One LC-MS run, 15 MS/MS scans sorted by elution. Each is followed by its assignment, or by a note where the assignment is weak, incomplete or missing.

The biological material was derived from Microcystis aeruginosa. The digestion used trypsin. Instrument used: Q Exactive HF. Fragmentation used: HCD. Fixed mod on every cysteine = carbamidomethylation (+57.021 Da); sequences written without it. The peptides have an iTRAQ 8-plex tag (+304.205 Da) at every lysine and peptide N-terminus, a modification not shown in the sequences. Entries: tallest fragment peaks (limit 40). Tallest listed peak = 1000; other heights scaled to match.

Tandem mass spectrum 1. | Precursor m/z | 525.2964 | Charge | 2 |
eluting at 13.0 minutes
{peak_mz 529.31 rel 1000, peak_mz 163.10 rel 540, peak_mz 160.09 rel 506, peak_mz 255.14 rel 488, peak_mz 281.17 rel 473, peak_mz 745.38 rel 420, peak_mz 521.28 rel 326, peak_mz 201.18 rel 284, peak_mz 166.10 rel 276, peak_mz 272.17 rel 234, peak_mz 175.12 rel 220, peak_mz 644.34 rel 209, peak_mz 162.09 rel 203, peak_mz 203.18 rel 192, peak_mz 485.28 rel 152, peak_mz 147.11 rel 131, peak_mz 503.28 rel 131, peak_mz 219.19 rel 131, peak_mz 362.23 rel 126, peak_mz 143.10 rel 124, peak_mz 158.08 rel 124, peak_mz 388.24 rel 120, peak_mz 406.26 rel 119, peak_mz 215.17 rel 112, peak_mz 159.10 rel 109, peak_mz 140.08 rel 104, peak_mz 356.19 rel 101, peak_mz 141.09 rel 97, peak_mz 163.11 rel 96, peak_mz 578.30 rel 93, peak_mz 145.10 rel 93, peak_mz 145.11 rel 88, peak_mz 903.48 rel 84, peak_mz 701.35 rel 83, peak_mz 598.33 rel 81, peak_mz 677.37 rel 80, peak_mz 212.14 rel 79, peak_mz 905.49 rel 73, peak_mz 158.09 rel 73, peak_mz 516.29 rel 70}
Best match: TN[Deamidated]GVTPR [99%]
Mass error: -3.6 ppm
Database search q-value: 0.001
Assigned peaks:
158.09,y1-NH3
175.12,y1
255.14,y2-NH3
272.17,y2
356.19,y3-NH3
406.26,b1
503.28,b2-H2O
516.29,p-H2O^2
521.28,b2
529.31,y5
578.30,b3
644.34,y6
677.37,b4

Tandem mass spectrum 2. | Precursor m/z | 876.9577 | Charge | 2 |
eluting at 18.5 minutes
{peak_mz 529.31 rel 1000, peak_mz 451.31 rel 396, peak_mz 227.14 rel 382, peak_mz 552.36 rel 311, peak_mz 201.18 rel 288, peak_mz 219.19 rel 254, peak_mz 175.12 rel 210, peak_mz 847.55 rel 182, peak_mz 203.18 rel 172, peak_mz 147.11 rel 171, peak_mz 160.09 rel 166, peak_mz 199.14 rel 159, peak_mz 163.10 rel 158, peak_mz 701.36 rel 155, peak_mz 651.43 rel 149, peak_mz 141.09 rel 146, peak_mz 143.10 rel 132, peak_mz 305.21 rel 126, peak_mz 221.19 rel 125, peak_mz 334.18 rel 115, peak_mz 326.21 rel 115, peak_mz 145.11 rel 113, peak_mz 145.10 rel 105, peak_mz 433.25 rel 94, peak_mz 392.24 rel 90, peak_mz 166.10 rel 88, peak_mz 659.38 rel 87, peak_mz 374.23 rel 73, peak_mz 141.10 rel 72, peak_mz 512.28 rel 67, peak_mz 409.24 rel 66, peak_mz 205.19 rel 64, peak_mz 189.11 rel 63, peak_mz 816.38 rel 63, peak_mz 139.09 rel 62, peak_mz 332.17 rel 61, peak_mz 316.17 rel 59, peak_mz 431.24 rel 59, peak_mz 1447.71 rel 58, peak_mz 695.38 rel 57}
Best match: STTTLQN[Deamidated]GDPASVR with an M+1 precursor [75%]
Assigned peaks:
175.12,y1
305.21,cleaved tag
392.24,b1
512.28,y5-NH3
529.31,y5
695.38,b4
701.36,y7
816.38,y8

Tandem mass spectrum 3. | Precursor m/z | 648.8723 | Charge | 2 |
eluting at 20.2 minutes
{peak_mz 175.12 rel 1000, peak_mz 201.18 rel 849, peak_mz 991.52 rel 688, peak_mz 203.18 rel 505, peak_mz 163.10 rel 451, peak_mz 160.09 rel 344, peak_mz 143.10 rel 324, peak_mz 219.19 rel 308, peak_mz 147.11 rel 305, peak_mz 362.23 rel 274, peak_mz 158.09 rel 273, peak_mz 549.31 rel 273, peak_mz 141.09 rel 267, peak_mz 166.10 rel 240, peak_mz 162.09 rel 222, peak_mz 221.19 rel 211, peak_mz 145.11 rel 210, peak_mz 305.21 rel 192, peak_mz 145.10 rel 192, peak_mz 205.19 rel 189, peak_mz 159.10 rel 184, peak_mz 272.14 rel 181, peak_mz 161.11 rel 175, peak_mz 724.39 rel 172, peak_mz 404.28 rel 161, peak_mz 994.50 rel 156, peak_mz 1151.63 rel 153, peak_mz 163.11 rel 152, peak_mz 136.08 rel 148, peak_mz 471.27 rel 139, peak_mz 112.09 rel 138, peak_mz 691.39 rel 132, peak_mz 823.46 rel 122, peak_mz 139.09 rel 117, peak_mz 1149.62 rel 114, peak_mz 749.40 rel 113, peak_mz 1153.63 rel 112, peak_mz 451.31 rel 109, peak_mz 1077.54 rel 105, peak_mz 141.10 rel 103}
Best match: GYQAVIANR with an M+1 precursor [98%]
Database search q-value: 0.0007
Assigned peaks:
112.09,R-NH3 immonium
136.08,Y immonium
158.09,y1-NH3
175.12,y1
272.14,y2-NH3
362.23,b1
724.39,b4
823.46,b5

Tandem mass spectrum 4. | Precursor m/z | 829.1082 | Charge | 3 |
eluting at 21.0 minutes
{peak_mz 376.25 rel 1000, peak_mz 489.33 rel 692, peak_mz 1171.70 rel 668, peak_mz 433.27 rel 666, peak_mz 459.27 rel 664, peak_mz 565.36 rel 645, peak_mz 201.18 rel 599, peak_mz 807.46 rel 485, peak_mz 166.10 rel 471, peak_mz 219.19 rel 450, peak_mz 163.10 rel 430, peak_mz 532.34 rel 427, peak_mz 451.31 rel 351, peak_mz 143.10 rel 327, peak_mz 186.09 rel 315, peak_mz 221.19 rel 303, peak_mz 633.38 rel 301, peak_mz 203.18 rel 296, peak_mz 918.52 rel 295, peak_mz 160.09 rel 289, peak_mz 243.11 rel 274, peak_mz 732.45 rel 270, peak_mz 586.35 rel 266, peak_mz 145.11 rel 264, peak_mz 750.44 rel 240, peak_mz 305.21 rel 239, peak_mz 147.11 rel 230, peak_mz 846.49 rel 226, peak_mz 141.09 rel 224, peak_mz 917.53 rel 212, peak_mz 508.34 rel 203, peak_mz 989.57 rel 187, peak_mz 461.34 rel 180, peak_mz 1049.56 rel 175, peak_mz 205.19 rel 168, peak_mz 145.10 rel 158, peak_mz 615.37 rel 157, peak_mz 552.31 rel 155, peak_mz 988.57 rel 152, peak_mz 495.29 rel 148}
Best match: QVTVNAAGGAGGFGGQGGQGGK with an M+2 precursor [98%]
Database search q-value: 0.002
Assigned peaks:
186.09,AGG internal
243.11,GGQ internal
305.21,cleaved tag
433.27,b1
451.31,y1
508.34,y2
532.34,b2
565.36,y3
615.37,b3-H2O
633.38,b3
732.45,b4
750.44,y5
807.46,y6
846.49,b5
917.53,b6
988.57,b7
1049.56,y9

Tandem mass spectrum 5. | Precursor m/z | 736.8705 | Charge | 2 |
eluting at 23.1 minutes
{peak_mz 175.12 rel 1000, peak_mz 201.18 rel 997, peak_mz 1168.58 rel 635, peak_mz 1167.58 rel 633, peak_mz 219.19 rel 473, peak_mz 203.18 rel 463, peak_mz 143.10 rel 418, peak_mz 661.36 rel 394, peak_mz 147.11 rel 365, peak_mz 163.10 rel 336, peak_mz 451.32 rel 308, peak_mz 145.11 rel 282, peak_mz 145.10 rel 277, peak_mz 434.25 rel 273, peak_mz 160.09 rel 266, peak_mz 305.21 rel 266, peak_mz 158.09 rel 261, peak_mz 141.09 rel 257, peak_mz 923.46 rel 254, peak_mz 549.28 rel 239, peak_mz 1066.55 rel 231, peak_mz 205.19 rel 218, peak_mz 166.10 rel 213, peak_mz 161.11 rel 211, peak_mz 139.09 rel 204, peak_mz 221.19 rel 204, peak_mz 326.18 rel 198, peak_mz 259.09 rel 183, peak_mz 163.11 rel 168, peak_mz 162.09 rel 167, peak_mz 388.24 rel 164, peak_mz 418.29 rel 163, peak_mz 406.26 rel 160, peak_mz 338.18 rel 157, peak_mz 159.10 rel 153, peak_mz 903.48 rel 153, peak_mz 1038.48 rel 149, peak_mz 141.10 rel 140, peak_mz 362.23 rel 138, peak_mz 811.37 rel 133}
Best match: EDFDNALSTR with an M+1 precursor [65%]
Assigned peaks:
158.09,y1-NH3
175.12,y1
305.21,cleaved tag
406.26,a1
434.25,b1
549.28,b2
661.36,y6
811.37,b4
923.46,y8
1038.48,y9

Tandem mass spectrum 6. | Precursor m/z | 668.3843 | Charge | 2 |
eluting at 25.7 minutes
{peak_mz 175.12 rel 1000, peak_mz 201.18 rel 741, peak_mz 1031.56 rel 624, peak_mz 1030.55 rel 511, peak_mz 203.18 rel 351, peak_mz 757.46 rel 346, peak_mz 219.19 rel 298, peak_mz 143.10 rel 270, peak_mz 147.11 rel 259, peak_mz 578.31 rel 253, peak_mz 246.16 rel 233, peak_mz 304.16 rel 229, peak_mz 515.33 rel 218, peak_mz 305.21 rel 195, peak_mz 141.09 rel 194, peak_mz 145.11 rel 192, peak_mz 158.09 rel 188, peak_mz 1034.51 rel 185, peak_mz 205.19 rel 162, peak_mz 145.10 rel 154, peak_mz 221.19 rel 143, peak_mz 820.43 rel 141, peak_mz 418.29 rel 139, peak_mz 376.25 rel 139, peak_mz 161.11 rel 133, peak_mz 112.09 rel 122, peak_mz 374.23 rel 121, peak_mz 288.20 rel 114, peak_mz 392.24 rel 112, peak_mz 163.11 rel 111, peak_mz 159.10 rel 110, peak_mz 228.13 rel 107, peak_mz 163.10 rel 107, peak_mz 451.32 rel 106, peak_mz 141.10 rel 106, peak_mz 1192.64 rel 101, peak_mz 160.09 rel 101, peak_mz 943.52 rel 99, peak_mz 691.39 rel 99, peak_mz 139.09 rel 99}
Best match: SADLELNIR with an M+1 precursor [99%]
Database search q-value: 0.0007
Assigned peaks:
112.09,R-NH3 immonium
158.09,y1-NH3
175.12,y1
288.20,y2
392.24,b1
515.33,y4
578.31,b3
691.39,b4
757.46,y6
820.43,b5
943.52,y8

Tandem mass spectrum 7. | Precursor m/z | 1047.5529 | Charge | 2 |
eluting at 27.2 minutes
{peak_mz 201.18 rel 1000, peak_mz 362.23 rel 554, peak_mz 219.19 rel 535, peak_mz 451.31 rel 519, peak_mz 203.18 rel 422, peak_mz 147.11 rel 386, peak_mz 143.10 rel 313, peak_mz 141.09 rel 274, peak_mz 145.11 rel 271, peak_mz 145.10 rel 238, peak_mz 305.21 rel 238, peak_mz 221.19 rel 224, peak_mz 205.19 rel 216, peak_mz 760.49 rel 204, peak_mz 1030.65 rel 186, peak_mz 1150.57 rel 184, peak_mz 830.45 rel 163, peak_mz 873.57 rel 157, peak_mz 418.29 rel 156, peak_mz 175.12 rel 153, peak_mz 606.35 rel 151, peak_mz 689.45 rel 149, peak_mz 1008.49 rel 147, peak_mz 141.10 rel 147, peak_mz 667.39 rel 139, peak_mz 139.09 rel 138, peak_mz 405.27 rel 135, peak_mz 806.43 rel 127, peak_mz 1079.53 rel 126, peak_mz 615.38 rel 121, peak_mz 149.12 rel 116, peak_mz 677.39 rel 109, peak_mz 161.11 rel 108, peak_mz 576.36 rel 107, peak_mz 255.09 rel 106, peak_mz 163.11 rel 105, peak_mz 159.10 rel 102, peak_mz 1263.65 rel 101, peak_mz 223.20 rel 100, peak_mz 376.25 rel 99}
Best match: GPFAESDAAIYSEK with an M+1 precursor [99%]
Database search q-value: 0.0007
Assigned peaks:
305.21,cleaved tag
362.23,b1
451.31,y1
606.35,b3
667.39,y3
677.39,b4
806.43,b5
830.45,y4
1008.49,b7
1079.53,b8
1150.57,b9
1263.65,b10

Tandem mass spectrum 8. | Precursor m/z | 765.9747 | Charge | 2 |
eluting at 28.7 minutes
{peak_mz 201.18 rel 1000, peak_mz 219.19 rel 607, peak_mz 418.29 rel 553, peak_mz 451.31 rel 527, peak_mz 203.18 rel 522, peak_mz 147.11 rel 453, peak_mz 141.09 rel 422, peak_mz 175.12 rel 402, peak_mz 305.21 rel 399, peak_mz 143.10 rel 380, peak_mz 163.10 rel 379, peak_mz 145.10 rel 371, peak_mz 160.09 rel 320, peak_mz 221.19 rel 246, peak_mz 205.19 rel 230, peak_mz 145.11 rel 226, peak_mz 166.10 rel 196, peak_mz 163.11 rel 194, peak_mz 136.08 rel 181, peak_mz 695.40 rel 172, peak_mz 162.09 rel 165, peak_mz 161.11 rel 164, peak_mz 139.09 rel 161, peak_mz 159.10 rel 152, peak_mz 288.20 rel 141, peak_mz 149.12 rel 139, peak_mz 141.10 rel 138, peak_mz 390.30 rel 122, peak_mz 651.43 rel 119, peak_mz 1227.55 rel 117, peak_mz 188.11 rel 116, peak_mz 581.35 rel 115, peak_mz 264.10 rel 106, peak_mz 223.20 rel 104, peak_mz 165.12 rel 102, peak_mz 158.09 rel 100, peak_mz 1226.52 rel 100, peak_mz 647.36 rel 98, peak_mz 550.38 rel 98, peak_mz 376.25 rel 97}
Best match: IYNALTVK with an M+1 precursor [99%]
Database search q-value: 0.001
Assigned peaks:
136.08,Y immonium
305.21,cleaved tag
390.30,a1
418.29,b1
451.31,y1
550.38,y2
581.35,b2
651.43,y3
695.40,b3

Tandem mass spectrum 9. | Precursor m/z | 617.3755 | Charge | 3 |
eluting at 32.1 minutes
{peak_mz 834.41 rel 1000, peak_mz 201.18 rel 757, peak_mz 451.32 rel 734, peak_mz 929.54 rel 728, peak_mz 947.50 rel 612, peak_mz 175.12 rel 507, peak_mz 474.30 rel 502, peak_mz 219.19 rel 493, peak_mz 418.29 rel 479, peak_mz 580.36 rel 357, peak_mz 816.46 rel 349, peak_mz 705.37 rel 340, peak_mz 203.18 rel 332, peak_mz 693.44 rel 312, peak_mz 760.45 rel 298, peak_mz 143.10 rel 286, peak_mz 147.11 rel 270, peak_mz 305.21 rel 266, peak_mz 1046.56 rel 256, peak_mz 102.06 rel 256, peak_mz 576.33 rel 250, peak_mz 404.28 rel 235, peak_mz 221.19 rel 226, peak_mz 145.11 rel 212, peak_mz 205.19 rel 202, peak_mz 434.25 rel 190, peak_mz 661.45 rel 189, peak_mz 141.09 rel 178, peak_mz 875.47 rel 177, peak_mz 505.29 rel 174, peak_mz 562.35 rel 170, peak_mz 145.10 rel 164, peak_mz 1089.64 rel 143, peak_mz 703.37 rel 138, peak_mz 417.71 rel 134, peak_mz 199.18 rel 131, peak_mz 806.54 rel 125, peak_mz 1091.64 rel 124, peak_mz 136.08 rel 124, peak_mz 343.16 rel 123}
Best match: VLGDGEITVPLK with an M+1 precursor [35%]
Assigned peaks:
102.06,E immonium
305.21,cleaved tag
404.28,b1
451.32,y1
661.45,y3
875.47,b6

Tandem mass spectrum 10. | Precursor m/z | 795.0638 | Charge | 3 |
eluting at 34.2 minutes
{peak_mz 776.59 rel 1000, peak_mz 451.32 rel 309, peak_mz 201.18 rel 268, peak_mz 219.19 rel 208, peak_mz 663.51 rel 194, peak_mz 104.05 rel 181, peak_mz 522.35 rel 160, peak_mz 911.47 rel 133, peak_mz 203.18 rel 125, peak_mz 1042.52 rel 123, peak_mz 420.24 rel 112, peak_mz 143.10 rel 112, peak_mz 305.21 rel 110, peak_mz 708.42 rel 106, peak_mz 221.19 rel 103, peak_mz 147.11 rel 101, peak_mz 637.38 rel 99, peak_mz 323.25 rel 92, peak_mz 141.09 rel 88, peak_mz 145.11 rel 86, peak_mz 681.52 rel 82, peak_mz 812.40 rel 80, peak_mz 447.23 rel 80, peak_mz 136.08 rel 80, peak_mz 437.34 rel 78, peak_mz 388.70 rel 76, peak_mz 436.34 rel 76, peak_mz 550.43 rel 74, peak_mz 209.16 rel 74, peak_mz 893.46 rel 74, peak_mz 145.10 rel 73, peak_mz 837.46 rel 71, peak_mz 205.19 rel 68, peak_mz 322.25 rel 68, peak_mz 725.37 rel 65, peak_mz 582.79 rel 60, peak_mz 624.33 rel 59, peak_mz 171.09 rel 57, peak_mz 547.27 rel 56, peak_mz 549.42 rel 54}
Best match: N[Deamidated]GFTSVMMDGSLEADAK with an M+1 precursor [85%]
Assigned peaks:
104.05,M immonium
305.21,cleaved tag
420.24,b1
451.32,y1
522.35,y2
624.33,b3
637.38,y3
708.42,y4
725.37,b4
812.40,b5
837.46,y5
893.46,b6-H2O
911.47,b6
1042.52,b7

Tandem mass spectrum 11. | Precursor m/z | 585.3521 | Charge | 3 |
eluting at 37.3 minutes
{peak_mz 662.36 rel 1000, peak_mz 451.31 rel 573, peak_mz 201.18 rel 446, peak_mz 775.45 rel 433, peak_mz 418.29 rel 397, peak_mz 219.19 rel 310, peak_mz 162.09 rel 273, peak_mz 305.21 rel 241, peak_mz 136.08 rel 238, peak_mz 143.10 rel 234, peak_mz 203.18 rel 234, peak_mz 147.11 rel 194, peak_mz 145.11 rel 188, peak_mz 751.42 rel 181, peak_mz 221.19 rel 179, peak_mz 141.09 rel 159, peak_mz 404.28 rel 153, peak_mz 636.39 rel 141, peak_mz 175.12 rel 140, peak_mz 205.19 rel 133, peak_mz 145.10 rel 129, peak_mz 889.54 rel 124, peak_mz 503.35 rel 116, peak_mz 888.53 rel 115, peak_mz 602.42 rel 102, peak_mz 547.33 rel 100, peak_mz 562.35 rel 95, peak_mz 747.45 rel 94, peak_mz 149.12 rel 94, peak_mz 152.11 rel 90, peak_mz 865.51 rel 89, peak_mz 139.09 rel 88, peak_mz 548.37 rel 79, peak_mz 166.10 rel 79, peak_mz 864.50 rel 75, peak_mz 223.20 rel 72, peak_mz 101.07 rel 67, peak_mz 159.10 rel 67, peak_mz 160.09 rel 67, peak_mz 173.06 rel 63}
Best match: LEDLILN[Deamidated]GQK with an M+2 precursor [90%]
Assigned peaks:
101.07,Q immonium
173.06,N[Deamidated]G internal
305.21,cleaved tag
418.29,b1
451.31,y1
547.33,b2
562.35,y2-NH3
636.39,y3
662.36,b3
747.45,a4
751.42,y4
775.45,b4
864.50,y5
865.51,y5 iso1
888.53,b5
889.54,b5 iso1

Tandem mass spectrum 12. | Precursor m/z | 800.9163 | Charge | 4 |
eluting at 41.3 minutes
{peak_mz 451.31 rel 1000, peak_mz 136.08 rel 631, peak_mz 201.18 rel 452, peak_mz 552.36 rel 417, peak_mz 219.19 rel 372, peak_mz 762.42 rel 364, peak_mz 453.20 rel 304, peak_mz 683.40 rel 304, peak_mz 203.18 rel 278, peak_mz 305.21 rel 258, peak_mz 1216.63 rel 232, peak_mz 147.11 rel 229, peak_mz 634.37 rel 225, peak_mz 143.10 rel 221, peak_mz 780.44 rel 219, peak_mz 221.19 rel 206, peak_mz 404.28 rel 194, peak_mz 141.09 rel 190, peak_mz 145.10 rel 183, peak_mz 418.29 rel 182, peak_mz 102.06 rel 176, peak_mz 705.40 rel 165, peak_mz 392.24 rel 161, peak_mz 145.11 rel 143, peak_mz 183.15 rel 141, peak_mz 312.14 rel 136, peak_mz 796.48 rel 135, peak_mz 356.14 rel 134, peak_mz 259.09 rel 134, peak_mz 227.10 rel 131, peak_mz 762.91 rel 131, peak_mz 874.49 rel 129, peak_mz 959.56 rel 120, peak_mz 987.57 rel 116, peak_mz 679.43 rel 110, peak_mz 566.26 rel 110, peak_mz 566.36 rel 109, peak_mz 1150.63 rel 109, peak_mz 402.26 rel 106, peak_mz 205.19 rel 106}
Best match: SIEAGPLEDPMTEPPEEIYLMTK with an M+2 precursor [99%]
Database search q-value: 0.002
Assigned peaks:
102.06,E immonium
136.08,Y immonium
227.10,EP internal
259.09,EE internal
305.21,cleaved tag
356.14,PEE internal
392.24,b1
451.31,y1
453.20,EPPE internal
552.36,y2
634.37,b3
683.40,y3
705.40,b4
762.42,b5
762.91,y10^2
796.48,y4
1216.63,b9

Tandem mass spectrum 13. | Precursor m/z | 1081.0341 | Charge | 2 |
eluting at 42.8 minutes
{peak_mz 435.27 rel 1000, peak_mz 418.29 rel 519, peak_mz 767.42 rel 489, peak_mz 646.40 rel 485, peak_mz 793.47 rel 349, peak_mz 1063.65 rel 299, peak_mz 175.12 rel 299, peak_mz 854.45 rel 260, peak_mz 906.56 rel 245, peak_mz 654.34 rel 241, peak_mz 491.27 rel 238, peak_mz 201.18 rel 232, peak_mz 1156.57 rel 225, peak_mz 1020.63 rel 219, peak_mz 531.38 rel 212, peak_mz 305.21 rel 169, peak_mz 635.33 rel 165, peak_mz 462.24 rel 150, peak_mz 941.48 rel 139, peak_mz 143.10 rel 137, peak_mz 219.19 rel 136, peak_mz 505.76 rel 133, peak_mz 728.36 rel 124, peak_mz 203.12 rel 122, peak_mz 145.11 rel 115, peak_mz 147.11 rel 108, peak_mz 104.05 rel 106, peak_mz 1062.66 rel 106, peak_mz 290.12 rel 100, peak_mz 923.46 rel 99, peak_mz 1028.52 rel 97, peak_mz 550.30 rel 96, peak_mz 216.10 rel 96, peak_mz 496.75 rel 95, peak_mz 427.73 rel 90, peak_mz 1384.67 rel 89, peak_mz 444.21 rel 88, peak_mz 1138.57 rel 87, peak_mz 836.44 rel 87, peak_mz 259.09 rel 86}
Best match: GEYLSSSQLDALSAMVAD [90%]
Mass error: -1.2 ppm
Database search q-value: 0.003
Specificity: one end was not made by the enzyme
Assigned peaks:
104.05,M immonium
290.12,SAM internal
305.21,cleaved tag
444.21,SQLD internal
491.27,b2
654.34,b3
767.42,b4
836.44,b5-H2O
854.45,b5
941.48,b6
1028.52,b7
1138.57,b8-H2O
1156.57,b8

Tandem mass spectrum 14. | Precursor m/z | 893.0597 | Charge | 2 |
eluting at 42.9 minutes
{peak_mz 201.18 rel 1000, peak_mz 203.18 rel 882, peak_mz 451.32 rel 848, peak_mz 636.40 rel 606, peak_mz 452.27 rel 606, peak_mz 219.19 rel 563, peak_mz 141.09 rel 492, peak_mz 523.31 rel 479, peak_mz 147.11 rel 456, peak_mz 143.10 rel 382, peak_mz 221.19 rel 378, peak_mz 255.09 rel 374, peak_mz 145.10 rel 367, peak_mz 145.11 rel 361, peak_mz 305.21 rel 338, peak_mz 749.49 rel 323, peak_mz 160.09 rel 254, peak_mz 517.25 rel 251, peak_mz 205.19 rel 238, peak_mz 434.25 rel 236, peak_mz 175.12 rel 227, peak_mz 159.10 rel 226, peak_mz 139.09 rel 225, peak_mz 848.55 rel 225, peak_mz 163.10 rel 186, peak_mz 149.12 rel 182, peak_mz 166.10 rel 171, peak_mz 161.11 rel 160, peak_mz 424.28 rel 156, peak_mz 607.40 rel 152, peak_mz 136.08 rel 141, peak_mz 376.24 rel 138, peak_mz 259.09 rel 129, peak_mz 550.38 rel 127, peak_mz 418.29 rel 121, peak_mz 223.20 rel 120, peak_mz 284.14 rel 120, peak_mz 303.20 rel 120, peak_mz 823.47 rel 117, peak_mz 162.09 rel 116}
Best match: FALIVISEGVK with an M+1 precursor [99%]
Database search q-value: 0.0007
Assigned peaks:
305.21,cleaved tag
424.28,a1
451.32,y1
452.27,b1
523.31,b2
550.38,y2
607.40,y3
636.40,b3
749.49,b4
823.47,y5
848.55,b5

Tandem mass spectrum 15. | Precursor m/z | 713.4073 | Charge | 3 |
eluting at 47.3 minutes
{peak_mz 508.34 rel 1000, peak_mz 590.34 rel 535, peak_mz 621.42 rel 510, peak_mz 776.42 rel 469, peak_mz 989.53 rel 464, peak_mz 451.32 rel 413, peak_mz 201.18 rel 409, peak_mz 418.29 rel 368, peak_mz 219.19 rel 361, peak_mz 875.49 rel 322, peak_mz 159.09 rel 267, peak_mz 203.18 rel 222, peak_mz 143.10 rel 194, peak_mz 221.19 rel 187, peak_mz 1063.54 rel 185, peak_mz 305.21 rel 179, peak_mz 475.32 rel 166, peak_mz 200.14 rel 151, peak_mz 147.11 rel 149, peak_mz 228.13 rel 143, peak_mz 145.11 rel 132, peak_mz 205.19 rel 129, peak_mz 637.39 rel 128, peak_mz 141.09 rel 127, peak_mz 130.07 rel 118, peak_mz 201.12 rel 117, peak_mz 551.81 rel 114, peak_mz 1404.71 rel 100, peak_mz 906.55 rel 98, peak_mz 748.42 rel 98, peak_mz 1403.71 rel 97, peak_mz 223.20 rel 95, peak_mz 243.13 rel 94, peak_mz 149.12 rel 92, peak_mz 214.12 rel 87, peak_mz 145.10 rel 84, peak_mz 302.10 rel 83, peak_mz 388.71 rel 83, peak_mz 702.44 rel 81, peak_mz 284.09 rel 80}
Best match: LGDWVNLEGDILGK with an M+1 precursor [99%]
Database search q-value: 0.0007
Assigned peaks:
159.09,W immonium
200.14,NL-CO internal
214.12,VN internal
228.13,NL internal
243.13,LE internal
284.09,EGD-H2O internal
302.10,EGD internal
305.21,cleaved tag
418.29,b1
451.32,y1
475.32,b2
508.34,y2
590.34,b3
621.42,y3
748.42,a4
776.42,b4
875.49,b5
906.55,y6
989.53,b6
1403.71,b10
1404.71,b10 iso1